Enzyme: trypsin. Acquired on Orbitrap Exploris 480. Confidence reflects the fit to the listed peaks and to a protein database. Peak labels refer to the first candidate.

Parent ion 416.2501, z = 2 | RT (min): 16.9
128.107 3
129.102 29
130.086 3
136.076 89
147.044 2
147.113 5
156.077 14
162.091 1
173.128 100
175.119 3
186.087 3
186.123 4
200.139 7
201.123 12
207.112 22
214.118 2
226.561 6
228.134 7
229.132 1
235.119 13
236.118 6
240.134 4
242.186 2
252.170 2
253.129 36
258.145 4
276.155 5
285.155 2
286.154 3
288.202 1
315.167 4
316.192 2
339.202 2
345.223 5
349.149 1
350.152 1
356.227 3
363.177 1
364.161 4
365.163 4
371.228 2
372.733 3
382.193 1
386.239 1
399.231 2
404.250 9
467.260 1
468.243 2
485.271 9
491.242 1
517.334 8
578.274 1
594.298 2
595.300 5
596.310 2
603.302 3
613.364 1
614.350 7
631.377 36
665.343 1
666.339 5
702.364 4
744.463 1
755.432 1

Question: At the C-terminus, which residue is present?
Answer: Lysine, symbol K.

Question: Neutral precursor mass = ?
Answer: From (m/z − 1.00728) × 2 we get 830.486 Da.

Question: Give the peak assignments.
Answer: 147.11 y1 +K | 276.16 y2 +E | 404.25 y3 +K | 517.33 y4 +L | 631.38 y5 +N | 316.19 y5^2 | 744.46 y6 +I | 372.73 y6^2 | 201.12 b2 +SI | 315.17 b3 +N | 129.10 y1-H2O | 130.09 y1-NH3 | 258.15 y2-H2O | 386.24 y3-H2O | 613.36 y5-H2O | 614.35 y5-NH3 | 173.13 a2 | 356.23 internal-NLK | 371.23 internal-LKE | 485.27 internal-NLKE

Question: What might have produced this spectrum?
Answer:
1) SINLKEK (almost certain)

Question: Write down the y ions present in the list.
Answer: y1, y2, y3, y4, y5 and y6.